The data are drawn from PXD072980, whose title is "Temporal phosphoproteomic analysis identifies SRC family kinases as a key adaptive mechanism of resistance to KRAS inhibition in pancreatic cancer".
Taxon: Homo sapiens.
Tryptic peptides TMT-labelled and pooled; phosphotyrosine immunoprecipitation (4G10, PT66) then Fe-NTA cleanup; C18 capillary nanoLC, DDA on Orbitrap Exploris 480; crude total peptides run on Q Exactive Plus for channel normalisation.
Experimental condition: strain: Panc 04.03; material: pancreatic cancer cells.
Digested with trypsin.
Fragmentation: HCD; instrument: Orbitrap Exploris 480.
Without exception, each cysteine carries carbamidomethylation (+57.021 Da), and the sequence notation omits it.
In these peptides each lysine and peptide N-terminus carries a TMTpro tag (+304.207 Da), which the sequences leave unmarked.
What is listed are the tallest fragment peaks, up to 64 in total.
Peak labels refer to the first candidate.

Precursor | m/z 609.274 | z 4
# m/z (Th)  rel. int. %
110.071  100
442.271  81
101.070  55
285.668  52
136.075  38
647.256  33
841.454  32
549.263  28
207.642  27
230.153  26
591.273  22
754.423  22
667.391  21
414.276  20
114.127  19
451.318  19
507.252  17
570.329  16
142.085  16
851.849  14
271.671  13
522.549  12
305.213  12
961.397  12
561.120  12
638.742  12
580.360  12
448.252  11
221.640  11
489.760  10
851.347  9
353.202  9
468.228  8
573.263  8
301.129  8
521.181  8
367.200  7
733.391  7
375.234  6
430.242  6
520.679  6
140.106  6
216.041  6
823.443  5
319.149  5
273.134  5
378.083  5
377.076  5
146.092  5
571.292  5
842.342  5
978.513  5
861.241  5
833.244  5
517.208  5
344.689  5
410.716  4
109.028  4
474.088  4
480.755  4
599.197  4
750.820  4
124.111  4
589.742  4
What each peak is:
y1 +K 451.318
y2 +E 580.360
y3 +S 667.391
y4 +S 754.423
y5 +S 841.454
y6 +H 978.513
y6(2+) 489.760
y7(2+) +Y 571.292
y11(2+) 851.347
b1 +H 442.271
b1(2+) 221.640
b2 +Q 570.329
b2(2+) 285.668
b3 +Y 733.391
b3(2+) 367.200
b4(2+) +S 410.716
b5(2+) +D 468.228
b6(2+) +Y(+79.97) 589.742
b7(2+) +D 647.256
y5-H2O 823.443
y6-H2O(2+) 480.755
y11-H2O(2+) 842.342
b7-NH3(2+) 638.742
a1 414.276
int YH-CO 273.134
int YH 301.129
int DY(+79.97)D 474.088
int SDY(+79.97)D 561.120
immonium Q 101.070
immonium H 110.071
immonium Y 136.075
immonium Y(ph) 216.041
cleaved tag 305.213
y11(2+) isotope 851.849
Rank 1: HQYSDY(+79.97)DYHSSSEK
Est. probability: 0.99
Molecular formula: C91[13C]14H151N22[15N]4O38P
Theoretical neutral mass: 2433.0771 Da
Explained intensity: 68%
Protein match: Tight junction protein 2 (TJP2, Q9UDY2)
Protein positions: 421-434
Neutral mass: 2433.067 Da
Stretches of unproven order: none